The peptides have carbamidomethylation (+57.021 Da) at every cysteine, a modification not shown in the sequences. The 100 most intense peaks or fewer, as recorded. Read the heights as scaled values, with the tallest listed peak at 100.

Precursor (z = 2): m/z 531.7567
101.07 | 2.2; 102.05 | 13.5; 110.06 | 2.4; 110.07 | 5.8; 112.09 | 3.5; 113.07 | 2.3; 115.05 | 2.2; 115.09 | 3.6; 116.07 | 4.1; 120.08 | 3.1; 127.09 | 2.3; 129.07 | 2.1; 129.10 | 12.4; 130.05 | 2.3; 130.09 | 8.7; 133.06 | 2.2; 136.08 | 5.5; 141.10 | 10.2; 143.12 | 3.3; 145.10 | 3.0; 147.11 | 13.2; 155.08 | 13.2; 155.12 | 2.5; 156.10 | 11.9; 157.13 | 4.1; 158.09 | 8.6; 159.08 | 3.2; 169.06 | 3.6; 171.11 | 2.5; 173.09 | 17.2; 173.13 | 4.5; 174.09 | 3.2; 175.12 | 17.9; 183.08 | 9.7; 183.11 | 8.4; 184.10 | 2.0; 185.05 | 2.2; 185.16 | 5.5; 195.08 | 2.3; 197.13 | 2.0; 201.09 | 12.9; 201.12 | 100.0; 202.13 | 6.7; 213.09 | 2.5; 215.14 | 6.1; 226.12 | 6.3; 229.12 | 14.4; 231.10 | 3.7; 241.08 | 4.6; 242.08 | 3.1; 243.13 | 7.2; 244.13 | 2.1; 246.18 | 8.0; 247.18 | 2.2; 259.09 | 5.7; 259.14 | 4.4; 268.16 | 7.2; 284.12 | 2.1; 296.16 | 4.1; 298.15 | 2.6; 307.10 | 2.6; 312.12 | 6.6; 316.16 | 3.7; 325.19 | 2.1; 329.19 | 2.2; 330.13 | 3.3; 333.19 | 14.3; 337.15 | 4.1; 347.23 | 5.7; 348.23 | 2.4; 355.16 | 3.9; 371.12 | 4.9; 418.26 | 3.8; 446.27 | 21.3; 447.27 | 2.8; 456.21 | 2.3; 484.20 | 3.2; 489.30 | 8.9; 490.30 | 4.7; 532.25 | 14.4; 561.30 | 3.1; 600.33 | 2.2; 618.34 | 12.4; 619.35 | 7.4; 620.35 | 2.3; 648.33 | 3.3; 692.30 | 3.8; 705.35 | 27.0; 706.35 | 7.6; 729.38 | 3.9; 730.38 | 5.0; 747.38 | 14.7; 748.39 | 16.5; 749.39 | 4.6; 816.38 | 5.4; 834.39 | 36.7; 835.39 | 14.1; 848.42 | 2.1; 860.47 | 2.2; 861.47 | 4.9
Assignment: DIEGSDIGTR (confidence 0.99)
PTMs: none
Formula: C42H71N13O19
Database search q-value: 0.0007
From protein: Exportin-2 (bma-xpo-2, A0A0J9XM89)
Organism: Brugia malayi
Measured neutral mass: 1061.499 Da
Stretches of unproven order: D1-I2, G8-T9
Peak annotations: 102.05 (imm E), 112.09 (imm R-NH3), 158.09 (y1-NH3), 175.12 (y1), 201.12 (a2), 202.13 (a2 M+1), 229.12 (b2), 259.14 (y2-NH3), 316.16 (y3-NH3), 333.19 (y3), 446.27 (y4), 447.27 (y4 M+1), 484.20 (b5-H2O), 561.30 (y5), 648.33 (y6), 705.35 (y7), 706.35 (y7 M+1), 816.38 (y8-H2O), 834.39 (y8), 835.39 (y8 M+1)

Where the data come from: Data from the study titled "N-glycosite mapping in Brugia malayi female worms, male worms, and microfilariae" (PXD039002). The sample analysed here came from Brugia malayi. The sample: material: microfilariae; time: microfilariae; treatment: PNGase F deglycosylation in 18O water; extract: total tryptic peptides (no enrichment). Proteins were cut into peptides with trypsin. The instrument was Q Exactive, and the fragmentation method was HCD.